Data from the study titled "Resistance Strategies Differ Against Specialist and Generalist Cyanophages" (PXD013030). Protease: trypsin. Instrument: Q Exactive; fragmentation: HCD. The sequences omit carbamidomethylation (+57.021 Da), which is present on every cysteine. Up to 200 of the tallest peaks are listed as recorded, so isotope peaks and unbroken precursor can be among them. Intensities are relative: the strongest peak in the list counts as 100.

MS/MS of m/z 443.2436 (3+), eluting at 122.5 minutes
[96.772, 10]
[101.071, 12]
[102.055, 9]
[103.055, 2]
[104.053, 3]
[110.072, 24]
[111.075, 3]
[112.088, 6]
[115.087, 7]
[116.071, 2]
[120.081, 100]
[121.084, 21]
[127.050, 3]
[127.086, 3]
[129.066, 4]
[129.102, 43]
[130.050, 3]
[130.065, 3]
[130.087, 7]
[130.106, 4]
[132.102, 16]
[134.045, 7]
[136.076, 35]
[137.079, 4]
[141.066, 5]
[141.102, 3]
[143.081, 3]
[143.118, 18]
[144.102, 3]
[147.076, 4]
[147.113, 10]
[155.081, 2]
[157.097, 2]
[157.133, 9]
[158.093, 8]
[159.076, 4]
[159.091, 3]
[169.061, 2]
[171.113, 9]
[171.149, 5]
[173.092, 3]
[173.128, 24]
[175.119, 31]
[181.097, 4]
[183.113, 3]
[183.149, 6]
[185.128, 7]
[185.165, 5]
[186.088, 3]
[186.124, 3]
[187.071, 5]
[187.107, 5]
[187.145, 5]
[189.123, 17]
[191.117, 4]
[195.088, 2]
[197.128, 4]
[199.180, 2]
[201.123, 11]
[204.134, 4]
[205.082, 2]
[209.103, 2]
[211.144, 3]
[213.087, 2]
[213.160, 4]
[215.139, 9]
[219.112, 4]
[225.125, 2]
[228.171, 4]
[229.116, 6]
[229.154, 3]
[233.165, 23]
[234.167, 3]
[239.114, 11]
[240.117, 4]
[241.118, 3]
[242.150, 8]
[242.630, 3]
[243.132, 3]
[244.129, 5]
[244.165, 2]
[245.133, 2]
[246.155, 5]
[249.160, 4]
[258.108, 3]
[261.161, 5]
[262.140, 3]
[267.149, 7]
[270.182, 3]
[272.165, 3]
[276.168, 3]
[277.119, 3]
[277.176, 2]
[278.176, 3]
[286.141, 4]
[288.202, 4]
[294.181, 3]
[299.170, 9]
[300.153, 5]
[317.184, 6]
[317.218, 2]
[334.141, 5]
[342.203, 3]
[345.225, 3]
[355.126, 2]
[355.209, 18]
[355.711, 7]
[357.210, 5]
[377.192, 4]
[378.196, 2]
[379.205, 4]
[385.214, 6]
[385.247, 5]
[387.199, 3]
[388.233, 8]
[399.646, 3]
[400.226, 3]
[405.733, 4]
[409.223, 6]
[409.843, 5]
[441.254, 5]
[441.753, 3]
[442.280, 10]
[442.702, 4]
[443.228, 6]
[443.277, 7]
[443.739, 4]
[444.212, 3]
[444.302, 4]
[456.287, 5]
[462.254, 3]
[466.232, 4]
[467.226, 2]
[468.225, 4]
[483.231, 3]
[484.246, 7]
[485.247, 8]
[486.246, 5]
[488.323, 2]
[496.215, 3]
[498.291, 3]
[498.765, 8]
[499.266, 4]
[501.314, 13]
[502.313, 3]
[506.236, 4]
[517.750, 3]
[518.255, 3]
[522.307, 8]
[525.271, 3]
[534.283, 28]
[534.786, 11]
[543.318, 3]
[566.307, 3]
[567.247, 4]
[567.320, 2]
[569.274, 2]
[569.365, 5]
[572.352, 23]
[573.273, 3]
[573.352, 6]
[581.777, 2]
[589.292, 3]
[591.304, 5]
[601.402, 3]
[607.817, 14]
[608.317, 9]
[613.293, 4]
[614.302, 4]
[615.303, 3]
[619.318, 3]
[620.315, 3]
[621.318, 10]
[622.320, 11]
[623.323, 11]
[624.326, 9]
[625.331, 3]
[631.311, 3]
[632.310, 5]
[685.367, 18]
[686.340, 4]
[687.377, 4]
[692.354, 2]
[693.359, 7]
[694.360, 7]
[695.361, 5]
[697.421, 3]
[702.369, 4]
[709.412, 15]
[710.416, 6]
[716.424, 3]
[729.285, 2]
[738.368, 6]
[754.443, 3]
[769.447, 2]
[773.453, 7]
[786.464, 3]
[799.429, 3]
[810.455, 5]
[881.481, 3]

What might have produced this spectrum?
IFADATHAIAAAR, 0.99

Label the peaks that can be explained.
110.072 = imm(H); 111.075 = imm(H) M+1; 112.088 = imm(R-NH3); 120.081 = imm(F); 121.084 = imm(F) M+1; 158.093 = y1-NH3; 175.119 = y1; 233.165 = a2; 234.167 = a2 M+1; 246.155 = y2; 258.108 = int(ADA); 261.161 = b2; 334.141 = int(FAD); 355.209 = y7++; 355.711 = y7++ M+1; 388.233 = y4; 405.733 = y8++; 441.254 = y9++; 441.753 = y9++ M+1; 498.765 = y10++; 499.266 = y10++ M+1; 501.314 = y5; 502.313 = y5 M+1; 534.283 = y11++; 534.786 = y11++ M+1; 572.352 = y6; 573.352 = y6 M+1; 607.817 = y12++; 608.317 = y12++ M+1; 709.412 = y7; 710.416 = y7 M+1; 810.455 = y8

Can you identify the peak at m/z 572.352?
mz=572.352; ion=y6; description=the last 6 residues (AIAAAR), charge 1+

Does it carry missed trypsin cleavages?
Count: 0.

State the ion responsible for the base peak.
m/z 120.081 is due to imm(F), that is, the immonium ion of phenylalanine.